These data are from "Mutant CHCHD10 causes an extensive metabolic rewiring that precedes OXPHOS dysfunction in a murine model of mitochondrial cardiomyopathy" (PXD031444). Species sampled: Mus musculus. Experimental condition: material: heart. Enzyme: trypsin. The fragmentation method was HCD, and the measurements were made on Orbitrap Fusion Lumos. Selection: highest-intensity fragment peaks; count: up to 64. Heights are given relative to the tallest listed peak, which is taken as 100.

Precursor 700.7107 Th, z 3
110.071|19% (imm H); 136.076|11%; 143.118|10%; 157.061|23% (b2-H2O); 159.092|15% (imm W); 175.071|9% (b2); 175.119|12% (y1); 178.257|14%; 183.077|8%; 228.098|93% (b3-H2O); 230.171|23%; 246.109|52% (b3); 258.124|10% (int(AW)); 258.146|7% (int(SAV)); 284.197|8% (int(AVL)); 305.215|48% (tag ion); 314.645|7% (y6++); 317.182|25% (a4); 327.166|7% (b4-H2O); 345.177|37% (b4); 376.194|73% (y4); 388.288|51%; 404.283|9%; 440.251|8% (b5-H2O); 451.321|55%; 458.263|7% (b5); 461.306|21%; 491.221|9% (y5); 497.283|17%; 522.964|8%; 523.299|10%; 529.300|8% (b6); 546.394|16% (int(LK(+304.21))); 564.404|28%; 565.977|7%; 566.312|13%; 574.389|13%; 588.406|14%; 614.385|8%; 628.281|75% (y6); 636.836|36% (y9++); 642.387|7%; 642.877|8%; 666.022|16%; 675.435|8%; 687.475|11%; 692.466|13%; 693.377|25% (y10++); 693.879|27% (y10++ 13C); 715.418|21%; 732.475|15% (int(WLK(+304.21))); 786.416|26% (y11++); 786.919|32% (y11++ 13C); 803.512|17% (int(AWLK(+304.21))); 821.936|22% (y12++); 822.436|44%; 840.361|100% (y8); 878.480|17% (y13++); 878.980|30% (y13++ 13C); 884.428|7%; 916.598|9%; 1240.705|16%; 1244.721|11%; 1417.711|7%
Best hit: SSAVLAWLK(+304.21)PDHDGGSR (0.99)
Theoretical neutral mass: 2099.1084 Da | Precursor mass error: +0.9 ppm | Matched intensity: 65% | Cleavages seen: 12 of 16 | Source protein: Titin (Ttn, A2ASS6) | Position in protein: 30349-30365 | Observed mass: 2099.110 Da